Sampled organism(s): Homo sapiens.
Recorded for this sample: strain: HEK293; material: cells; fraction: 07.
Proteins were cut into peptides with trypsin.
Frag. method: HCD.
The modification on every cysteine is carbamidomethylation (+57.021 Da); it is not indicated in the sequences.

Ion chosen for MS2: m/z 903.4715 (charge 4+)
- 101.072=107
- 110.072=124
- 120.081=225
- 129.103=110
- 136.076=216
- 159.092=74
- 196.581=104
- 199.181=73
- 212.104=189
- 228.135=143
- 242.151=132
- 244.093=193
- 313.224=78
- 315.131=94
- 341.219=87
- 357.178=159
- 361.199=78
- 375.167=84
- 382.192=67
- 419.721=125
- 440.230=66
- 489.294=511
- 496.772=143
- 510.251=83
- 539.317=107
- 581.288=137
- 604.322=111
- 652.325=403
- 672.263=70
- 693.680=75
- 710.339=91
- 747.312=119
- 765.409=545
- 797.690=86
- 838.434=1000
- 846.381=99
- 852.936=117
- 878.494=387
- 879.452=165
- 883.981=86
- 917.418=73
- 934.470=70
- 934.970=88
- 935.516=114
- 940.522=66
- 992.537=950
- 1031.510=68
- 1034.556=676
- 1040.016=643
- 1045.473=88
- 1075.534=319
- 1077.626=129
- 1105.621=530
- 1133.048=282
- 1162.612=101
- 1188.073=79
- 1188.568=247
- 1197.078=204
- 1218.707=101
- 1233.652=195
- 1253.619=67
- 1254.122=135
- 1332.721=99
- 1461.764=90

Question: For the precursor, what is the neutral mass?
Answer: A neutral mass of 3609.857 Da follows from (m/z − 1.00728) × 4.

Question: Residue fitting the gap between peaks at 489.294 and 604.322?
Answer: Gap: 115.028 | Match: aspartate (D) | Residue mass: 115.027

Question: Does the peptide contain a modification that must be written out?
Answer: The answer is no.

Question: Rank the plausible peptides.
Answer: LMHQAALLGGLIQDAPNYGWEVAQPVPHDWRK, probability 99%

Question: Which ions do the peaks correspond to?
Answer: y3 +WRK at 489.294 | y4 +D at 604.322 | y6 +PH at 838.434 | y6²⁺ at 419.721 | y8 +PV at 1034.556 | y9 +Q at 1162.612 | y10 +A at 1233.652 | y11 +V at 1332.721 | y14²⁺ +GWE at 852.936 | y15²⁺ +Y at 934.470 | y17²⁺ +PN at 1040.016 | y17³⁺ at 693.680 | y19²⁺ +DA at 1133.048 | y20²⁺ +Q at 1197.078 | y21²⁺ +I at 1253.619 | b3 +LMH at 382.192 | b4 +Q at 510.251 | b5 +A at 581.288 | b6 +A at 652.325 | b7 +L at 765.409 | b8 +L at 878.494 | b9 +G at 935.516 | b10 +G at 992.537 | b10²⁺ at 496.772 | b11 +L at 1105.621 | b12 +I at 1218.707 | y1-H2O at 129.103 | y17-NH3²⁺ at 1031.510 | y20-H2O²⁺ at 1188.073 | y20-NH3²⁺ at 1188.568 | a11 at 1077.626 | internal PN at 212.104 | internal LGG at 228.135 | internal IQ at 242.151 | internal QD at 244.093 | internal QDA at 315.131 | internal LLGG at 341.219 | internal IQD at 357.178 | internal PNY at 375.167 | internal PNYGWE at 747.312 | Imm-Q at 101.072 | Imm-H at 110.072 | Imm-Y at 136.076 | Imm-W at 159.092 | y15²⁺ iso1 at 934.970 | y21²⁺ iso1 at 1254.122

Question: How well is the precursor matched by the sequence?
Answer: Since the calculated m/z is 903.4649, the error works out to +7.4 ppm.

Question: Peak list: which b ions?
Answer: b3, b4, b5, b6, b7, b8, b9, b10, b11 and b12.